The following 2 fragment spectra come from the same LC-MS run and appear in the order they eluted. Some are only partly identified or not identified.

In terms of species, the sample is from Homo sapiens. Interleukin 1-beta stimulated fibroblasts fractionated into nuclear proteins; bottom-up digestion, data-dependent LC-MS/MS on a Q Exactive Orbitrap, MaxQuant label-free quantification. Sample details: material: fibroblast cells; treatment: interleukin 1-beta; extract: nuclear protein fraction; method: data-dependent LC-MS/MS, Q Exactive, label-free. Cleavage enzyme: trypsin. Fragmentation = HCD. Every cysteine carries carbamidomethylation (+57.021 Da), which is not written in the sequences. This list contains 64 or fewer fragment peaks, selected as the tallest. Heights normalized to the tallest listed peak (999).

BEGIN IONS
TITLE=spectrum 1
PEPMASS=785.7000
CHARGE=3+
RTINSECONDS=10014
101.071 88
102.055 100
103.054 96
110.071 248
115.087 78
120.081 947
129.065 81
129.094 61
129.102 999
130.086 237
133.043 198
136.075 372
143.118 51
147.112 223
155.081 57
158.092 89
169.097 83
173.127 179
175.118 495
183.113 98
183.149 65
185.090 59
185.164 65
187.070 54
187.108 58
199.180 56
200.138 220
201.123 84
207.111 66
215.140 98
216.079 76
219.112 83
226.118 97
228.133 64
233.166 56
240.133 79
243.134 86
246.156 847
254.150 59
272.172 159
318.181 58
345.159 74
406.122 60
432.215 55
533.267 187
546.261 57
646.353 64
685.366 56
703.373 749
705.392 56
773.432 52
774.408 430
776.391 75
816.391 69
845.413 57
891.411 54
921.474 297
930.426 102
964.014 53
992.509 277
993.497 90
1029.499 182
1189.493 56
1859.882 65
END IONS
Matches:
* [Carbamyl]-KICALDDNVCMAFAGLTADAR - strong
Monoisotopic mass: 2354.0817 Da
Intensity explained: 49%
Bond coverage: 9 of 20
From protein: Proteasome subunit alpha type-7 (PSMA7, O14818)
Residues whose order the peaks leave open: K1-M11, A18-D19
Peak assignments:
y1 +R 175.118
y2 +A 246.156
y4 +AD 432.215
y5 +T 533.267
y6 +L 646.353
y7 +G 703.373
y8 +A 774.408
y9 +F 921.474
y10 +A 992.509
y1-NH3 158.092
y7-H2O 685.366
AG-CO internal 101.071
AG internal 129.065
AD internal 187.070
LT internal 215.140
AF internal 219.112
ICA internal 345.159
imm F 120.081
imm C(cam) 133.043

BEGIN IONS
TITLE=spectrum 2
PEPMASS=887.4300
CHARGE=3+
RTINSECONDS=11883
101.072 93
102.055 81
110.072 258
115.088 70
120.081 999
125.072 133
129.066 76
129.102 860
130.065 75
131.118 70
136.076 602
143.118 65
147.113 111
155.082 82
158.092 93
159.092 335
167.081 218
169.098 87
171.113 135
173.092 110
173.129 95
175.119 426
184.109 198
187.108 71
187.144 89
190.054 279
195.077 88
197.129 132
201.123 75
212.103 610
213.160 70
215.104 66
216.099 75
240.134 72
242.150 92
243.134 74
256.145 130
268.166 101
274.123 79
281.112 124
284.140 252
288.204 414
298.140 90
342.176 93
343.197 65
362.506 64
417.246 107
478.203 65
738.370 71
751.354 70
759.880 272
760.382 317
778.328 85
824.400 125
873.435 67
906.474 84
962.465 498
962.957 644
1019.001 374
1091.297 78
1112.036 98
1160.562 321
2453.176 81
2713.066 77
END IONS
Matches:
* GAPNPWLFEEPEETRGLGFDEIR at M+1 - weak
* GAPN[Deamidated]PWLFEEPEETRGLGFDEIR - very weak
A deamidated peptide is hard to tell from a heavier isotope of the unmodified one.
From protein: Syntaxin-8 (STX8, Q9UNK0)
Peak assignments (best match):
y1 +R 175.119
y2 +I 288.204
y3 +E 417.246
y8 906.474
y13++ 759.880
y14++ +E 824.400
y17++ +LFE 1019.001
y18++ +W 1112.036
y19++ +P 1160.562
b2 +GA 129.066
b17++ 962.465
y1-NH3 158.092
a2 101.072
imm E 102.055
imm F 120.081
imm W 159.092
y13++ M+1 760.382